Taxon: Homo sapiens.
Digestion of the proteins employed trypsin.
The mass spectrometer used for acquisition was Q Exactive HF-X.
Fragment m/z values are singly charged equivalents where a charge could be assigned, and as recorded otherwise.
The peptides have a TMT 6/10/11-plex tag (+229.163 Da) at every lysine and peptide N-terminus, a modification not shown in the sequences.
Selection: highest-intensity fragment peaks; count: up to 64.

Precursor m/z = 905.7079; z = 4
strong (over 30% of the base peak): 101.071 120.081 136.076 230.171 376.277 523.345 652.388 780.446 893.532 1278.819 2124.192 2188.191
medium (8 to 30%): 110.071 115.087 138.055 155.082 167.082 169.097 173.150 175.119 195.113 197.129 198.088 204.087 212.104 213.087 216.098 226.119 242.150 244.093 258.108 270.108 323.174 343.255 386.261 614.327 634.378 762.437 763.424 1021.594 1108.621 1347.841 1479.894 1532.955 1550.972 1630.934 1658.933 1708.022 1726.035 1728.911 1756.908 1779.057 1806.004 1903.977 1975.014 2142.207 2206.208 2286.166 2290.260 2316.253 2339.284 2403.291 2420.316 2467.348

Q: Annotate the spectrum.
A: 101.071: imm. Q, 120.081: imm. F, 198.088: internal-QS-H2O, 216.098: internal-QS, 226.119: internal-PQ, 230.171: whole tag, 242.150: internal-QI, 244.093: internal-DQ, 258.108: internal-QE, 376.277: y1, 523.345: y2, 634.378: y3-H2O, 652.388: y3, 762.437: y4-H2O, 763.424: y4-NH3, 780.446: y4, 893.532: y5, 1021.594: y6, 1108.621: y7, 1278.819: b7-H3PO4, 1658.933: b10-H3PO4, 1728.911: a10, 1756.908: b10, 1806.004: b11-H3PO4, 1903.977: b11, 1975.014: b12, 2286.166: b15-H3PO4

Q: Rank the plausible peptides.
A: KRPQRAT(ph)S(ph)NVFAM(ox)FDQSQIQEFK (firm)

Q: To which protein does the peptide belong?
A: Myosin regulatory light polypeptide 9 (MYL9, P24844), residues 13 to 35 (shared; other genes: 2).

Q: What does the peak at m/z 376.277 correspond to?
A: m/z 376.277 is identified as y1, representing the last residue (K), charge 1+.

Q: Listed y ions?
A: y1, y2, y3, y4, y5, y6 and y7.

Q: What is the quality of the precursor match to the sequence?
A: Computed m/z 905.7080, giving -0.1 ppm error.